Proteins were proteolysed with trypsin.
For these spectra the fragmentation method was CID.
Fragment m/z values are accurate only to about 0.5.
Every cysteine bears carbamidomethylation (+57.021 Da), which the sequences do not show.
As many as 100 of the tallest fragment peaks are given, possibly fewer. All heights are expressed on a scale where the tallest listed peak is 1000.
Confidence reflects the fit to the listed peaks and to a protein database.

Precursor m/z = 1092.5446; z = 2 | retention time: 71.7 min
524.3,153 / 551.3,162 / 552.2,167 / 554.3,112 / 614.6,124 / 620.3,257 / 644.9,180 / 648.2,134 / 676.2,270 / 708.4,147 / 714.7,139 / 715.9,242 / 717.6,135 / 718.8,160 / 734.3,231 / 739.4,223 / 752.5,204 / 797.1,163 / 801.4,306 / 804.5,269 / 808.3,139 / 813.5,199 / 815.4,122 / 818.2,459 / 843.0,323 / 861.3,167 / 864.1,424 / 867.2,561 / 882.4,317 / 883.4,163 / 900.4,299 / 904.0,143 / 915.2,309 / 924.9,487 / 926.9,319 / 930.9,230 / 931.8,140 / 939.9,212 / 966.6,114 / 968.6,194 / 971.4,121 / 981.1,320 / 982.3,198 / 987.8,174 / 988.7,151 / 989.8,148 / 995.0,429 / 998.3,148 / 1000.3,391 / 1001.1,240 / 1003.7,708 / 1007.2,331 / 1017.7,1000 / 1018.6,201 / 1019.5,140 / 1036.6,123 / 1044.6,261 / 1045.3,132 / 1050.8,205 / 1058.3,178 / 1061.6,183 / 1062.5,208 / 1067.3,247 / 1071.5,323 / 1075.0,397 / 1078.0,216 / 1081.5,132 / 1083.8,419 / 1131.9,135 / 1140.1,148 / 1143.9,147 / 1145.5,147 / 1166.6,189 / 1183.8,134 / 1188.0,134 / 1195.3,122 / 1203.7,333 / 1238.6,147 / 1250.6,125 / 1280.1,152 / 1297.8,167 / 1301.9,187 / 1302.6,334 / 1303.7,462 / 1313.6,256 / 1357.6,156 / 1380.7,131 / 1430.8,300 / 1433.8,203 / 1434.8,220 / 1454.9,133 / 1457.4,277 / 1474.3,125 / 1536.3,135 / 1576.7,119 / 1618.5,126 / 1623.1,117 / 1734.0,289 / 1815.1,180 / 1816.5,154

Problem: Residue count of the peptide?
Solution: The peptide has 21 residues.

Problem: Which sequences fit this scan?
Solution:
* LAGKPTHVNVSVVMAEVDGTC (99%)

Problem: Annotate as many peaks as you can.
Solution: 1017.7 b10+, 1003.7 b20++, 867.2 b17++, 1083.8 parent-H2O++, 1302.6 b13+, 1203.7 b12+, 882.4 y8+, 900.4 b9-H2O+, 804.5 b8+, 1434.8 b14+ iso1, 1062.5 y10-H2O+, 1433.8 b14+, 1018.6 b10+ iso1, 883.4 y8+ iso1, 551.3 y5+ or b6-NH3+, 1380.7 y13+

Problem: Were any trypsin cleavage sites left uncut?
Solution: It has none.

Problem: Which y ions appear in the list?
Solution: y8 and y13.